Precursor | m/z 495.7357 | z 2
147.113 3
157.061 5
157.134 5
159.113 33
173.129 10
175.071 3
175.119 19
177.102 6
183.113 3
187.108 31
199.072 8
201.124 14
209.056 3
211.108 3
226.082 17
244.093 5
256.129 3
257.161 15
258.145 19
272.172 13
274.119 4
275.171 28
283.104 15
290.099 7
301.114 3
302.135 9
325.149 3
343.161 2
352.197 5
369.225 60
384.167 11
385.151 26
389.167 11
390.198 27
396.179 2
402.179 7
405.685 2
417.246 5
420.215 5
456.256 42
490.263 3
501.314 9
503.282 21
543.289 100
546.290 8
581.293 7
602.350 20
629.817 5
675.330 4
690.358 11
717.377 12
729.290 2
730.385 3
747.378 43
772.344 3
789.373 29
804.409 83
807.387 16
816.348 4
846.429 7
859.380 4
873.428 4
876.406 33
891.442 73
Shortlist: {"ENGFSSPPR": "99%"}
Formula: C42H63N13O15; Mass error: +0.2 ppm; Intensity explained: 34%; Cleavages seen: 7 of 8
Labelled peaks: 175.119 is y1; 272.172 is y2; 369.225 is y3; 456.256 is y4; 543.289 is y5; 690.358 is y6; 747.378 is y7; 244.093 is b2; 301.114 is b3; 816.348 is b8; 352.197 is y3-NH3; 226.082 is b2-H2O; 283.104 is b3-H2O

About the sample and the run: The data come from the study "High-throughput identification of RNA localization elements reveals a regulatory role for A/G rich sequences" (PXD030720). Organism(s): Mus musculus. Experimental condition: material: RNA pull-down eluate from differentiated neuronal cell lysate; extract: desthiobiotinylated RNA affinity purification. Protease: trypsin. Spectra were acquired on Q Exactive HF. Peaks come from MaxQuant's processed lists, in which most multiply charged fragments are given as 1+.